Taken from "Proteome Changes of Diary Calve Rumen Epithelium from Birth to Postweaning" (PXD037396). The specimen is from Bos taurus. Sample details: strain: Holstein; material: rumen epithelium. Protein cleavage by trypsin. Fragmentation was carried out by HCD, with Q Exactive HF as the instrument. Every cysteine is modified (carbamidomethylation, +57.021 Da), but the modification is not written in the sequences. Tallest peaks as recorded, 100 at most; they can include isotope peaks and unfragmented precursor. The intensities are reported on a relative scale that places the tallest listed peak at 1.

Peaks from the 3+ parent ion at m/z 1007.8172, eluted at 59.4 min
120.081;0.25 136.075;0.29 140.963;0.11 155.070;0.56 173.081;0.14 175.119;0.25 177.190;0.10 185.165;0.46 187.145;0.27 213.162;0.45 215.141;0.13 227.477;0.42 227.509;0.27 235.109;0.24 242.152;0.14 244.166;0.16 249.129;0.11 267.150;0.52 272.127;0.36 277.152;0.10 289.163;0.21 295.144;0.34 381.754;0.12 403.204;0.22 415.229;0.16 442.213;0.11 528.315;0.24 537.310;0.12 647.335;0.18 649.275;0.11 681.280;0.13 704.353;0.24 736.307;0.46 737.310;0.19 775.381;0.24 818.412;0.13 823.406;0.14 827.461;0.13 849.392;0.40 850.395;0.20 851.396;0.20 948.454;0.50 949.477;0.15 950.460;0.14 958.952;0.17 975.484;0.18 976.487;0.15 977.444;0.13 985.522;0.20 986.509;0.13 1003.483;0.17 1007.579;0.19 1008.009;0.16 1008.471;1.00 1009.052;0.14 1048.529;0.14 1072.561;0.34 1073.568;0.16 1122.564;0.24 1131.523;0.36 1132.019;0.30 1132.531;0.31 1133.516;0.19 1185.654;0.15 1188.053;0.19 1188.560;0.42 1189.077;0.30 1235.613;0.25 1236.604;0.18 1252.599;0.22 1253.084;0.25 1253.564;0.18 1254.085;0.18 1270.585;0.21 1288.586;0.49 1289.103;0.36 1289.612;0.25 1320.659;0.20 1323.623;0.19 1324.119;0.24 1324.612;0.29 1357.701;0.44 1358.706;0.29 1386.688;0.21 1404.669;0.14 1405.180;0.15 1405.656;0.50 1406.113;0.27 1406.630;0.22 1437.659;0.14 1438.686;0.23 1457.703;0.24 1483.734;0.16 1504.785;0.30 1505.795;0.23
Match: VLYAAELSQMQTQVSDTSVVLSMDNNR with a sodium ion in place of a proton (+21.982 Da) (unlocalised)
Assignment confidence: 0.40
Close rivals: nothing close
Neutral mass: 3020.430 Da
Marked peaks:
m/z 136.08: Imm-Y
m/z 175.12: y1
m/z 185.17: a2
m/z 213.16: b2
m/z 272.13: int. AAE
m/z 289.16: y2
m/z 403.20: y3
m/z 647.34: b6
m/z 649.28: y5
m/z 736.31: y6
m/z 737.31: y6 13C
m/z 849.39: y7
m/z 850.40: y7 13C
m/z 851.40: y7 13C2
m/z 948.45: y8
m/z 1131.52: y20^2+
m/z 1132.02: y20^2+ 13C
m/z 1188.05: y21^2+
m/z 1188.56: y21^2+ 13C
m/z 1235.61: y11
m/z 1252.60: y22^2+
m/z 1323.62: y24^2+
m/z 1324.12: y24^2+ 13C
m/z 1324.61: y24^2+ 13C2